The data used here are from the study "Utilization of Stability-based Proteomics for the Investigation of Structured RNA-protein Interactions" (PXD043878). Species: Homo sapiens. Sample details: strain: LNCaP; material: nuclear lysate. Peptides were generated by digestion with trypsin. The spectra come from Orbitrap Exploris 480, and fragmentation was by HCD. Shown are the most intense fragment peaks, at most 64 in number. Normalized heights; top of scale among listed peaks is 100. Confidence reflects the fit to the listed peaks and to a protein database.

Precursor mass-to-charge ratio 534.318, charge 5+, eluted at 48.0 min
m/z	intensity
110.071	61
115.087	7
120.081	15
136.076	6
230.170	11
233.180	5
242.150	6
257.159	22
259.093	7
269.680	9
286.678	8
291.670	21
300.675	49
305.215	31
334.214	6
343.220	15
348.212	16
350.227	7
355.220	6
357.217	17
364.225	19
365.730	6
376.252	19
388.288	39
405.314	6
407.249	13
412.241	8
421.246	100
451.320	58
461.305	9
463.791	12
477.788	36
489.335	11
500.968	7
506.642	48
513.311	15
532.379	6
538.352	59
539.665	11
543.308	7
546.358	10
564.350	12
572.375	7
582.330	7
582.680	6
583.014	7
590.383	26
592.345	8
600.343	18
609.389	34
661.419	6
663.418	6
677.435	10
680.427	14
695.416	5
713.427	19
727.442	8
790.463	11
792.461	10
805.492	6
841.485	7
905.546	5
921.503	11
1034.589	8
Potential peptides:
1) (tmtpro)-AHSIQIMK(tmtpro)VEEIAASK(tmtpro) 0.99
Molecular formula: C100[13C]21H206N24[15N]6O33S | Monoisotopic mass: 2666.5611 Da | Cleavages seen: 14 of 15 | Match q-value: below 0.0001
Peak labels:
110.071	61	immonium H
115.087	7	unknown
120.081	15	unknown
136.076	6	unknown
230.170	11	unknown
233.180	5	unknown
242.150	6	int. IQ
257.159	22	b2(2+)
259.093	7	int. EE
269.680	9	y2(2+)
286.678	8	unknown
291.670	21	b3-H2O(2+)
300.675	49	b3(2+)
305.215	31	cleaved tag
334.214	6	unknown
343.220	15	unknown
348.212	16	b4-H2O(2+)
350.227	7	unknown
355.220	6	unknown
357.217	17	b4(2+)
364.225	19	unknown
365.730	6	unknown
376.252	19	b1
388.288	39	unknown
405.314	6	unknown
407.249	13	unknown
412.241	8	b5-H2O(2+)
421.246	100	b5(2+)
451.320	58	y1
461.305	9	unknown
463.791	12	unknown
477.788	36	b6(2+)
489.335	11	unknown
500.968	7	unknown
506.642	48	b8(3+)
513.311	15	b2
532.379	6	int. K(tmtpro)V
538.352	59	y2
539.665	11	b9(3+)
543.308	7	b7(2+)
546.358	10	unknown
564.350	12	int. MK(tmtpro)
572.375	7	unknown
582.330	7	b3-H2O
582.680	6	b10(3+)
583.014	7	b10(3+) iso1
590.383	26	unknown
592.345	8	unknown
600.343	18	b3
609.389	34	y3
661.419	6	int. K(tmtpro)VE
663.418	6	int. MK(tmtpro)V
677.435	10	int. IMK(tmtpro)
680.427	14	y4
695.416	5	b4-H2O
713.427	19	b4
727.442	8	unknown
790.463	11	int. K(tmtpro)VEE
792.461	10	int. MK(tmtpro)VE
805.492	6	int. QIMK(tmtpro)
841.485	7	b5
905.546	5	unknown
921.503	11	unknown
1034.589	8	unknown